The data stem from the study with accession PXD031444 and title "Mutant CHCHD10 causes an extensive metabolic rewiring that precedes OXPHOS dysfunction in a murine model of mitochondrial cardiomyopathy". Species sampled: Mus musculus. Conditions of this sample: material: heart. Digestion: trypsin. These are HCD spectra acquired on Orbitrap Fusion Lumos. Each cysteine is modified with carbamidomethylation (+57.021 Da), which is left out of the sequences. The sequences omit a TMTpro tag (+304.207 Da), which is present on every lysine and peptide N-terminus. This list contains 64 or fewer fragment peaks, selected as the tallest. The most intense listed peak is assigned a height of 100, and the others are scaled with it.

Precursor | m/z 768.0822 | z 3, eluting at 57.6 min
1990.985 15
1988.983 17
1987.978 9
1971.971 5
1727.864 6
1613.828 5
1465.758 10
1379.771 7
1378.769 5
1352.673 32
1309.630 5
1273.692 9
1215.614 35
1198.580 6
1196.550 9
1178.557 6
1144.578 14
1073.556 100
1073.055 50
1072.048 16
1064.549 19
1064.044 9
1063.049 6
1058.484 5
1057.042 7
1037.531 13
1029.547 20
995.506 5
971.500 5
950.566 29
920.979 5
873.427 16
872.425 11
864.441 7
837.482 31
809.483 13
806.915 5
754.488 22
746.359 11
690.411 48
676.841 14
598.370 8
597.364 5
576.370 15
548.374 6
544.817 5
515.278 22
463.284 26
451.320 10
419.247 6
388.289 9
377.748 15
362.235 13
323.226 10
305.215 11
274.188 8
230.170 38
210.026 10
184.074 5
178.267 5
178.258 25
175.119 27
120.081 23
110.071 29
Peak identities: [(175.119, "y1 +R"), (754.488, "y3 +KF"), (377.748, "y3²⁺"), (1029.547, "y5 +CD"), (515.278, "y5²⁺"), (1144.578, "y6 +D"), (1215.614, "y7 +A"), (1352.673, "y8 +H"), (676.841, "y8²⁺"), (1465.758, "y9 +L"), (806.915, "y10²⁺ +F"), (362.235, "b1 +G"), (463.284, "b2 +T"), (576.370, "b3 +I"), (690.411, "b4 +N"), (837.482, "b5 +F"), (950.566, "b6 +L"), (1273.692, "b9 +HAD"), (1198.580, "y7-NH3"), (548.374, "a3"), (809.483, "a5"), (110.071, "immonium H"), (120.081, "immonium F"), (305.215, "intact tag")]
Rank 1: GTINFLHADCDKFR (99%)
Modifications: only the fixed ones | Chemical formula: C90[13C]14H162N24[15N]4O28S | Precursor mass error: +2.7 ppm | Explained intensity: 48% | Backbone bonds with an ion: 11 of 13 | Species: Mus musculus | Measured neutral mass: 2301.225 Da